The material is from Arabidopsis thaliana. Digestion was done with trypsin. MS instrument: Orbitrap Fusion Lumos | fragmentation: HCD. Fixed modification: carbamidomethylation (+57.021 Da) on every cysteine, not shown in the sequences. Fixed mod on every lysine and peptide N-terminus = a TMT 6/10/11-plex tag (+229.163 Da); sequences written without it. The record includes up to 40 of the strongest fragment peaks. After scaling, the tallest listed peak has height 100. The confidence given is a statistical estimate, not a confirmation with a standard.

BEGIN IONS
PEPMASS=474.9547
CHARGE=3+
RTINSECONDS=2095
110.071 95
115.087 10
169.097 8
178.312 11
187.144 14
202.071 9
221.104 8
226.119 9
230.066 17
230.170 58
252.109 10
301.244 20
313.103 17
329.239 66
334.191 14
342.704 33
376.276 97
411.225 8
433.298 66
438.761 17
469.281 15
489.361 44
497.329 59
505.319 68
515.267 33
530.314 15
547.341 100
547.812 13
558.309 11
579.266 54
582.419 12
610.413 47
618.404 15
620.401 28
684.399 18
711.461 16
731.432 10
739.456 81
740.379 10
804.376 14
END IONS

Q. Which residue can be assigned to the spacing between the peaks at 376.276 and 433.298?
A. They sit 57.022 apart, and that matches glycine (G) (residue mass 57.021).

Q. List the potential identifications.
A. VPALEHNGK
ID confidence: almost certain, 99%

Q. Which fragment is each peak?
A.
* 110.07 = immonium H
* 169.10 = int PA
* 230.17 = intact tag
* 252.11 = int HN
* 301.24 = a1
* 329.24 = b1
* 334.19 = y4-NH3^2+
* 342.70 = y4^2+
* 376.28 = y1
* 411.23 = int PALE
* 433.30 = y2
* 438.76 = b6^2+
* 469.28 = precursor-NH3^3+
* 497.33 = b3
* 530.31 = y3-NH3
* 547.34 = y3
* 547.81 = y8^2+
* 582.42 = a4
* 610.41 = b4
* 684.40 = y4
* 711.46 = a5
* 739.46 = b5

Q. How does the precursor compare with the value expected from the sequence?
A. With a calculated m/z of 474.9538, the error comes to +1.8 ppm.